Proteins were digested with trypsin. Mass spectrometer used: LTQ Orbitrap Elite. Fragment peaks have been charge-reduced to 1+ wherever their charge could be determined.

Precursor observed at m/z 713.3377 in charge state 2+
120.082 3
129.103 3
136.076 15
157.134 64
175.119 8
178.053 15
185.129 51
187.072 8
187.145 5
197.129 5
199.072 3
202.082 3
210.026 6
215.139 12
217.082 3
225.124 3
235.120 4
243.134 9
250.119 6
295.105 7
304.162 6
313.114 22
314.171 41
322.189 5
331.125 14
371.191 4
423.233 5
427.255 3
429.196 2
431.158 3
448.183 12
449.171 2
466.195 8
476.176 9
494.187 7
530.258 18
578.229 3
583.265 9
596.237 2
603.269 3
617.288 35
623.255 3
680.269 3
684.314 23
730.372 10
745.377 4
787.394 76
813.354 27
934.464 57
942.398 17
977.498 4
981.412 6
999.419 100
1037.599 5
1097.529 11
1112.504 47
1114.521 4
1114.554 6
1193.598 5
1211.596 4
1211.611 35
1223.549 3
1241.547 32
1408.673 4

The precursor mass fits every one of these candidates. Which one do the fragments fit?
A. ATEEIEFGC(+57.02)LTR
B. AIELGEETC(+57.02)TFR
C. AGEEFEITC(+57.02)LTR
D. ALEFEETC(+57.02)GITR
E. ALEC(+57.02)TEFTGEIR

Option B. How many b and y ions match? 1 for A, 13 for B, 1 for C, 5 for D and 5 for E.

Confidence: almost certain
Labelled peaks: 120.082 (imm(F)); 157.134 (a2); 175.119 (y1); 185.129 (b2); 187.072 (GE internal); 215.139 (IE-CO internal); 225.124 (IE-H2O internal); 243.134 (IE internal); 314.171 (b3); 322.189 (y2); 423.233 (y3); 427.255 (b4); 429.196 (ELGE internal); 583.265 (y4); 684.314 (y5); 813.354 (y6); 942.398 (y7); 981.412 (y8-H2O); 999.419 (y8); 1112.504 (y9); 1241.547 (y10)